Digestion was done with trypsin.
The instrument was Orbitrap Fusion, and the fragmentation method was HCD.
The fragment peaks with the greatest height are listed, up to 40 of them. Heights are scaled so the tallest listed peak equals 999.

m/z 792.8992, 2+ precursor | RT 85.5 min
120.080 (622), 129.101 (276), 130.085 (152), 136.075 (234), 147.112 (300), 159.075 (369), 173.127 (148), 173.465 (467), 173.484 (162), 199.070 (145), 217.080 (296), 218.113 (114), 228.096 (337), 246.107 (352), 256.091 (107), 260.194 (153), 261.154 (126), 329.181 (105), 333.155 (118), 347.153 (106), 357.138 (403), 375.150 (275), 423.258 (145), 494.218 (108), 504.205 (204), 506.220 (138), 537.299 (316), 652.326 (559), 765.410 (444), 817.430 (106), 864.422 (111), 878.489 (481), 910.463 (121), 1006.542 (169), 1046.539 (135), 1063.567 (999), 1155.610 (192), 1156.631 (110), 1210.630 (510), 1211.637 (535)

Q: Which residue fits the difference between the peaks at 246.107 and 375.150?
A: Observed 129.043, residue mass 129.043, matched to glutamate (E).

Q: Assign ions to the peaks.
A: 147.112: y1+, 260.194: y2+, 423.258: y3+, 537.299: y4+, 652.326: y5+, 765.410: y6+, 878.489: y7+, 1006.542: y8+, 1063.567: y9+, 1210.630: y10+, 159.075: b2+, 246.107: b3+, 375.150: b4+, 129.101: y1-H2O+, 130.085: y1-NH3+, 1046.539: y9-NH3+, 228.096: b3-H2O+, 357.138: b4-H2O+, 504.205: b5-H2O+, 218.113: a3+, 347.153: a4+, 199.070: SE-H2O internal, 217.080: SE internal, 333.155: FGQ internal, 506.220: IDNY internal, 120.080: immonium F, 136.075: immonium Y, 1211.637: y10+ 13C

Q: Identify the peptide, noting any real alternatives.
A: TGSEFGQLIDNYIK, probability 99%

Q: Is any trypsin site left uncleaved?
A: No missed cleavages.

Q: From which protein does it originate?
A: UMP-CMP kinase (CMPK1, A0ABQ8MXC7), residues 68 to 81.

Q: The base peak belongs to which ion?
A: The m/z 1063.567 peak is y9+, meaning the last 9 residues (GQLIDNYIK), charge 1+.